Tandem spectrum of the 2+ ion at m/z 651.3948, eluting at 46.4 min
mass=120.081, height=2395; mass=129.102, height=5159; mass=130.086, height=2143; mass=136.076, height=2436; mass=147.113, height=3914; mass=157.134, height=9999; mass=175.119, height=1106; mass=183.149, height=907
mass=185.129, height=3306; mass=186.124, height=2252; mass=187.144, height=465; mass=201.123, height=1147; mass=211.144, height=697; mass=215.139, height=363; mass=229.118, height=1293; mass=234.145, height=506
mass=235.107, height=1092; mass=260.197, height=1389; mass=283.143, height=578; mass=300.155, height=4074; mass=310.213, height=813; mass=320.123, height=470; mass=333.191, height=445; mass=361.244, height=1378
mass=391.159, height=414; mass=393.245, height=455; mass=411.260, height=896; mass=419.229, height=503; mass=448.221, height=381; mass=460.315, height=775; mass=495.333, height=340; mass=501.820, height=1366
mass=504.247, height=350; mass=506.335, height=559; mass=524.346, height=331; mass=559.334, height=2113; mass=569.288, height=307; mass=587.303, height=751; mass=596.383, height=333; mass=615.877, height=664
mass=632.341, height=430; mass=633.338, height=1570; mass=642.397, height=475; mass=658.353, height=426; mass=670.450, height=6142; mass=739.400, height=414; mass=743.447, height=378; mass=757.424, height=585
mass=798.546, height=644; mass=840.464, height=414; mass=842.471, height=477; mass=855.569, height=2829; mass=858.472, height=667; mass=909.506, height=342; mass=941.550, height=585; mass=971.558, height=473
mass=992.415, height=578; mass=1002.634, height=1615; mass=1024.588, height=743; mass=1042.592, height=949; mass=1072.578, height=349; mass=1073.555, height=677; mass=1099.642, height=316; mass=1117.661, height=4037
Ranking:
#1 AIDFGKPIITVK (prob. 0.99)
Formula: C62H104N14O16
Error: -0.3 ppm
Bonds covered: 8 of 11
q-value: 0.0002
Precursor neutral mass: 1300.775 Da
Ions assigned: 120.081: immonium F, 129.102: y1-H2O, 130.086: y1-NH3, 147.113: y1, 157.134: a2, 183.149: int PI-CO, 185.129: b2, 186.124: int GK, 187.144: int IT-CO, 201.123: int TV, 211.144: int PI, 215.139: int IT, 229.118: int ID, 300.155: b3, 320.123: int DFG, 333.191: int FGK, 448.221: int DFGK, 460.315: y4, 501.820: y9++, 504.247: b5, 524.346: int PIITV, 559.334: y10++, 615.877: y11++, 632.341: b6, 670.450: y6, 798.546: y7, 842.471: b8, 855.569: y8, 1002.634: y9, 1099.642: y10-H2O, 1117.661: y10

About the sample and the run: Conditions of this sample: organism: Metallosphaera javensis and Candidatus Micrarchaeota ARM-1; material: whole cells; treatment: co-culture with symbiont ARM-1. Digestion was done with trypsin. The spectra come from Orbitrap Exploris 480, and fragmentation was by HCD.